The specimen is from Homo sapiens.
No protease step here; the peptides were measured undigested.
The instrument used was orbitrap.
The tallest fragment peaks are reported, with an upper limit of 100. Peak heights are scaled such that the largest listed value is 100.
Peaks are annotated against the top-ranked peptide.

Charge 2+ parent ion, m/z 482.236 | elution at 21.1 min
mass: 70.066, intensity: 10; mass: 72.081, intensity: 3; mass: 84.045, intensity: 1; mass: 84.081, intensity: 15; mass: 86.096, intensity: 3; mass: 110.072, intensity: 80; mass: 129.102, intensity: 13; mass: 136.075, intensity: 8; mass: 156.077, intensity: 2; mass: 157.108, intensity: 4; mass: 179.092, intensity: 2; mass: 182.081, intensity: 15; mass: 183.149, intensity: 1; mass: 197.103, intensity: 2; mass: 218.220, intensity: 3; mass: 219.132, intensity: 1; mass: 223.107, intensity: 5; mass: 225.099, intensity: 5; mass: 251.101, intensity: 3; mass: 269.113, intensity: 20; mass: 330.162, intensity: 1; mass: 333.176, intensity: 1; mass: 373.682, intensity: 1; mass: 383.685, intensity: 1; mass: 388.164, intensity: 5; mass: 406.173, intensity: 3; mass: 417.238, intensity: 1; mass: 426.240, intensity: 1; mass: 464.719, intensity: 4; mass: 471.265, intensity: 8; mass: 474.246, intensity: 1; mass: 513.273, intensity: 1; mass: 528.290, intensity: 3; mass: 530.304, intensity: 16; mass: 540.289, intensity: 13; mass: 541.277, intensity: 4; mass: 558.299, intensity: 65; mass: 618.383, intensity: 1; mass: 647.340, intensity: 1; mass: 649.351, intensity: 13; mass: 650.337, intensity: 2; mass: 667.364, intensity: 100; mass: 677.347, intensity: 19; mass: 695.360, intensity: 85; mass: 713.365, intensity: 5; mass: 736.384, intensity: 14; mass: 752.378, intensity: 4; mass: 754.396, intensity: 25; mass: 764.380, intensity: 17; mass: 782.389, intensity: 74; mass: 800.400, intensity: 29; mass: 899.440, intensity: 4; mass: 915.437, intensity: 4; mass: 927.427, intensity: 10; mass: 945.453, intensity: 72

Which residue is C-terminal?
Y, that is, tyrosine.

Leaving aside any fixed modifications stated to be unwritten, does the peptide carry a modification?
Negative.

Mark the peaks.
182.081 y1
269.113 y2
406.173 y3
471.265 b5
558.299 b6
695.360 b7
782.389 b8
251.101 y2-H2O
388.164 y3-H2O
540.289 b6-H2O
541.277 b6-NH3
677.347 b7-H2O
764.380 b8-H2O
530.304 a6
667.364 a7
754.396 a8
197.103 SH-CO internal
225.099 SH internal
86.096 imm(L/I)
110.072 imm(H)
136.075 imm(Y)

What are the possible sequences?
  RLSGGSHSY, secure

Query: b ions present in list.
b5, b6, b7 and b8.